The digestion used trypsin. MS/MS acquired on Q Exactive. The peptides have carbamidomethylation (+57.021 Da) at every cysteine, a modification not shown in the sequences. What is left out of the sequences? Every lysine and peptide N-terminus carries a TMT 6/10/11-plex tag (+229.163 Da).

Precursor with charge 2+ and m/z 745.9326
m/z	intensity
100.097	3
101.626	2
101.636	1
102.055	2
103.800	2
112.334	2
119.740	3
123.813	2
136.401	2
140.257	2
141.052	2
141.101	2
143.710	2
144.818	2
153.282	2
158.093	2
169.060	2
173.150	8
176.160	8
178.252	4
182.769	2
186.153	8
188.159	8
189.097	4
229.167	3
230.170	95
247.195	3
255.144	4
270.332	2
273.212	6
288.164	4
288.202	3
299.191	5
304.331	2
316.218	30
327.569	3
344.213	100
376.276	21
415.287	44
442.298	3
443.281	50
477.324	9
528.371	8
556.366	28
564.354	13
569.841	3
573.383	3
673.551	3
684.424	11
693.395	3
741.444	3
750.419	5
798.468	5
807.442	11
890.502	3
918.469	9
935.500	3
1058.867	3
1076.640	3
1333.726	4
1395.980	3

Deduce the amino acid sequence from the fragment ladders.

Precursor m/z = 745.9326, charge = 2+, neutral mass = 1489.851 Da.

y series read C-terminus first; origin at water plus a proton (19.018):
y1 376.276: +357.258 = K(+229.16)
y2 477.324: +101.048 = T
y3 564.354: +87.030 = S
y4 693.395: +129.041 = E
y5 750.419: +57.024 = G
y6 807.442: +57.023 = G
y7 935.500: +128.058 = Q
Last y -> MH+ (whole peptide): 555.36 = a stretch that the mass alone does not identify

b series, read from the N-terminus, beginning at a proton (1.007):
b1 344.213: +343.206 = N with the terminal +229.16
b2 443.281: +99.068 = V
b3 556.366: +113.085 = L/I
b4 684.424: +128.058 = Q
b5 741.444: +57.020 = G
b6 798.468: +57.024 = G

The spectrum is assigned to NVLQGGESTK, calculated mass 1489.851 Da. The steps do not tell L from I, so the letters chosen there are not shown by the ladders.

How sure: confident, 99%
What each peak is: 102.06 (imm E); 230.17 (tag ion); 316.22 (a1); 344.21 (b1); 376.28 (y1); 415.29 (a2); 443.28 (b2); 477.32 (y2); 528.37 (a3); 556.37 (b3); 564.35 (y3); 684.42 (b4); 693.40 (y4); 741.44 (b5); 750.42 (y5); 798.47 (b6); 807.44 (y6); 918.47 (y7-NH3); 935.50 (y7)